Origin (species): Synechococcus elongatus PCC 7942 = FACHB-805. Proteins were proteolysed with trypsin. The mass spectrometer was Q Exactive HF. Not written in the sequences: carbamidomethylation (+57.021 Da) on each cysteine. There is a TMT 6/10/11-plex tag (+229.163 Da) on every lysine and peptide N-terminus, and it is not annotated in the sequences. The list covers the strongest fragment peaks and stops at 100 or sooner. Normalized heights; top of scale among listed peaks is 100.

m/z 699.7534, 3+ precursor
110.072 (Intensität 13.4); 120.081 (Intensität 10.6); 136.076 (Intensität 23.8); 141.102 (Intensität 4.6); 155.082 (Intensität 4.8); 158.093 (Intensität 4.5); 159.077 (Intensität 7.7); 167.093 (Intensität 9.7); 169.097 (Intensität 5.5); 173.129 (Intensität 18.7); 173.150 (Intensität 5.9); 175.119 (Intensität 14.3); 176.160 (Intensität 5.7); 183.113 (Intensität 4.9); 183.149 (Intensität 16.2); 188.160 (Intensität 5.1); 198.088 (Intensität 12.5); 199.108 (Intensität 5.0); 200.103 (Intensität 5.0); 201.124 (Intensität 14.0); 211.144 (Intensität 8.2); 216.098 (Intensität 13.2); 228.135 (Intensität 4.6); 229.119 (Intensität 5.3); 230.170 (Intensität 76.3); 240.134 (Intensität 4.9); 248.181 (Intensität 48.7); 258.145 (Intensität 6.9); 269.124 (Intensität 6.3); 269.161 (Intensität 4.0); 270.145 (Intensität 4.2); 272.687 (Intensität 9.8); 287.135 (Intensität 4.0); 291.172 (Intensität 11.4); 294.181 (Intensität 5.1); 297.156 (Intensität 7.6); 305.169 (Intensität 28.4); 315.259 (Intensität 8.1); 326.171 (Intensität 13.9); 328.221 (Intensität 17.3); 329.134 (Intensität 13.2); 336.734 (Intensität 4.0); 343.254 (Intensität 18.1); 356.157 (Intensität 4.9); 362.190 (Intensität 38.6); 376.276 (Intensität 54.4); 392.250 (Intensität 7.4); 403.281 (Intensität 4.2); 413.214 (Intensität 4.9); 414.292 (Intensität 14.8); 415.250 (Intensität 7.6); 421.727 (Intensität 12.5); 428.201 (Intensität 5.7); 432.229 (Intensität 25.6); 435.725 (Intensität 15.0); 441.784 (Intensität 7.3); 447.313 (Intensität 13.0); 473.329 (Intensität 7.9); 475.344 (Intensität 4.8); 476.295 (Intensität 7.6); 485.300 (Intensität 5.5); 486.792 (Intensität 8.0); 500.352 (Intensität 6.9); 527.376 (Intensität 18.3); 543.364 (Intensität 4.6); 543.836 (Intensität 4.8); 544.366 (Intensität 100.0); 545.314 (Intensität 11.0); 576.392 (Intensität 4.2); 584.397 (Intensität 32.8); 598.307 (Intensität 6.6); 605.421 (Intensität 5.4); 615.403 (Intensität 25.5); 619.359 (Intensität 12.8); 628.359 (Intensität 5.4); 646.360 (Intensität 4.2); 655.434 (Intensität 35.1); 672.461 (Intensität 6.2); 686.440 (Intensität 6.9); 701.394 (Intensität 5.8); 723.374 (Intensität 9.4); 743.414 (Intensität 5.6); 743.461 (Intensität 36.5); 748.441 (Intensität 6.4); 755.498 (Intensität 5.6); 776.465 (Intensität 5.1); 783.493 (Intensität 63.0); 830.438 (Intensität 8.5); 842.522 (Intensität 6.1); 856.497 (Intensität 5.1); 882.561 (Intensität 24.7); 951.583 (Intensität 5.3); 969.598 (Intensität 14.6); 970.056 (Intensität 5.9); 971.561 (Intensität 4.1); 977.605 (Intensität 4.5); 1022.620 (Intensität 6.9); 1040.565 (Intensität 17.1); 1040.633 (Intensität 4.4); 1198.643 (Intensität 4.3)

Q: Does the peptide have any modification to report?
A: No.

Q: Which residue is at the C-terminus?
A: K (lysine).

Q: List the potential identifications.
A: LALGAQVSANTVGAAPAK [99%]

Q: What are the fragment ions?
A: [(376.276, "y1"), (447.313, "y2"), (544.366, "y3"), (272.687, "y3^2+"), (615.403, "y4"), (686.440, "y5"), (743.461, "y6"), (842.522, "y7"), (343.254, "b1"), (414.292, "b2"), (527.376, "b3"), (584.397, "b4"), (655.434, "b5"), (783.493, "b6"), (882.561, "b7"), (969.598, "b8"), (1040.633, "b9"), (951.583, "b8-H2O"), (1022.620, "b9-H2O"), (315.259, "a1"), (755.498, "a6"), (200.103, "int GAA"), (228.135, "int VGA"), (240.134, "int AAP"), (258.145, "int VSA"), (269.124, "int ANT-H2O"), (287.135, "int ANT"), (297.156, "int GAAP"), (230.170, "intact tag")]

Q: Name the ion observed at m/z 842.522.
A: At m/z 842.522 the ion is y7, which denotes the last 7 residues (VGAAPAK), charge 1+.

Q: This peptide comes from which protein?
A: Protein RecA (recA, Q31RD9), residues 332 to 349.